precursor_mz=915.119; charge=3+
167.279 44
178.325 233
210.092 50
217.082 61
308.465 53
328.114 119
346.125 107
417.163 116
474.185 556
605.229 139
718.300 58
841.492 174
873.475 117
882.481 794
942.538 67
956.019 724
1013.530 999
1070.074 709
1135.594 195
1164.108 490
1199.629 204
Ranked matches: {"(+42.01)-SSEAGMIDFPSRPAGQGATPQGLGTLR": "90%"}
Assigned peaks: 217.082 is b_2, 328.114 is b_3-18, 346.125 is b_3, 417.163 is b_4, 474.185 is b_5, 605.229 is b_6, 841.492 is y_8, 873.475 is y_18-18^2, 882.481 is y_18^2, 942.538 is y_9, 956.019 is y_19^2, 1013.530 is y_20^2, 1070.074 is y_21^2, 1135.594 is y_22^2, 1164.108 is y_23^2, 1199.629 is y_24^2

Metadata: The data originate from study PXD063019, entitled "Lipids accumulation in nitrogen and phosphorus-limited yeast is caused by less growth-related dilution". Species in the dataset: Yarrowia lipolytica and Rhodotorula toruloides. Sample conditions: strain: IFO0880; material: cells; method: label-free data-dependent acquisition, Orbitrap Fusion Lumos. Digestion of the proteins employed trypsin. The peptide ions were fragmented by HCD.